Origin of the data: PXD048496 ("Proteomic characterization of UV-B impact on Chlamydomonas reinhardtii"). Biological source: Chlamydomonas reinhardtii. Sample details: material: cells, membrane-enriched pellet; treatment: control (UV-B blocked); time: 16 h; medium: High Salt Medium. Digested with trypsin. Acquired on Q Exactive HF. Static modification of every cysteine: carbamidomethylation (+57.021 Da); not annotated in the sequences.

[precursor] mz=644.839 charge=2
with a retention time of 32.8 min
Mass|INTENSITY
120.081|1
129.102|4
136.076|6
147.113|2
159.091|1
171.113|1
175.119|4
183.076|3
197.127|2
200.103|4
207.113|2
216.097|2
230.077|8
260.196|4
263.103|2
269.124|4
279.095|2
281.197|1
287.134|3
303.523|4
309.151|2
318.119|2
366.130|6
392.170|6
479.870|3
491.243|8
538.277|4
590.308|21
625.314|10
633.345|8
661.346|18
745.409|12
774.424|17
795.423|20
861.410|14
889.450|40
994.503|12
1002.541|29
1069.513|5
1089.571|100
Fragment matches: y1+ (175.119); y3+ (392.170); y4+ (491.243); y5+ (590.308); y6+ (661.346); y7+ (774.424); y8+ (889.450); y9+ (1002.541); y10+ (1089.571); b2+ (200.103); b3+ (287.134); y2-NH3+ (318.119); b2-NH3+ (183.076); b3-H2O+ (269.124); internal AV (171.113); internal QS (216.097)
Potential peptides:
* AQSIDLAVVGCR | 0.99
Calculated mass: 1287.6605 Da | Intensity explained: 66% | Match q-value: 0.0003 | Taxon: Chlamydomonas reinhardtii